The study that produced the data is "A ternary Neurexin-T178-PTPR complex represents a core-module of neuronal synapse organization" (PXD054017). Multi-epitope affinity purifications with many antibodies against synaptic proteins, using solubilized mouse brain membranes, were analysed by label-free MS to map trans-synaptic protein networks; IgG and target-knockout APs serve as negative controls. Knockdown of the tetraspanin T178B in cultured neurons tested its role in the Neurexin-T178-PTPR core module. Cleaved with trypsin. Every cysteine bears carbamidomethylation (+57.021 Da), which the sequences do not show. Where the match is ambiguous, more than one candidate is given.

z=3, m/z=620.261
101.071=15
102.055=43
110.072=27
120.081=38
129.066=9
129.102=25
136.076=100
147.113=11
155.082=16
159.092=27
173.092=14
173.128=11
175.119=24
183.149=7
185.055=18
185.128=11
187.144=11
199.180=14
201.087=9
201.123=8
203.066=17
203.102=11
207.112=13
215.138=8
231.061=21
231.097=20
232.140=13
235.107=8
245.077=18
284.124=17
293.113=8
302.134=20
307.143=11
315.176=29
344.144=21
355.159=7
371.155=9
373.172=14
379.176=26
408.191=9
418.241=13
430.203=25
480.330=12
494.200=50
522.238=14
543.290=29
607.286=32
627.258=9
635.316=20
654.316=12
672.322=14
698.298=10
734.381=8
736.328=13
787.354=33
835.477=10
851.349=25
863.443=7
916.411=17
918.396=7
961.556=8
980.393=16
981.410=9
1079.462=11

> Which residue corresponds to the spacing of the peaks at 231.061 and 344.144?
The residue matching the gap of 113.083 is leucine or isoleucine (L/I), residue mass 113.084.

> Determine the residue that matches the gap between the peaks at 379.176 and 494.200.
Peak-to-peak difference 115.024; matches aspartate (D), residue mass 115.027.

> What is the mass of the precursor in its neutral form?
1857.761 Da, from (m/z − 1.00728) × 3.

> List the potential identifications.
DDIATEAYEDELDM(+15.99)GR
Estimated confidence: confident, 99%

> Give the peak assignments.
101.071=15 none
102.055=43 imm E
110.072=27 none
120.081=38 none
129.066=9 none
129.102=25 none
136.076=100 imm Y
147.113=11 none
155.082=16 none
159.092=27 none
173.092=14 none
173.128=11 none
175.119=24 y1
183.149=7 none
185.055=18 none
185.128=11 none
187.144=11 none
199.180=14 none
201.087=9 none
201.123=8 none
203.066=17 a2
203.102=11 none
207.112=13 none
215.138=8 none
231.061=21 b2
231.097=20 none
232.140=13 y2
235.107=8 none
245.077=18 none
284.124=17 ATE-H2O internal
293.113=8 none
302.134=20 ATE internal
307.143=11 none
315.176=29 y3-CH4SO
344.144=21 b3
355.159=7 none
371.155=9 none
373.172=14 ATEA internal
379.176=26 y3
408.191=9 none
418.241=13 none
430.203=25 y4-CH4SO
480.330=12 none
494.200=50 y4
522.238=14 none
543.290=29 y5-CH4SO
607.286=32 y5
627.258=9 b6-H2O
635.316=20 none
654.316=12 none
672.322=14 none
698.298=10 b7-H2O
734.381=8 none
736.328=13 y6
787.354=33 y7-CH4SO
835.477=10 none
851.349=25 y7
863.443=7 none
916.411=17 none
918.396=7 none
961.556=8 none
980.393=16 y8
981.410=9 none
1079.462=11 y9-CH4SO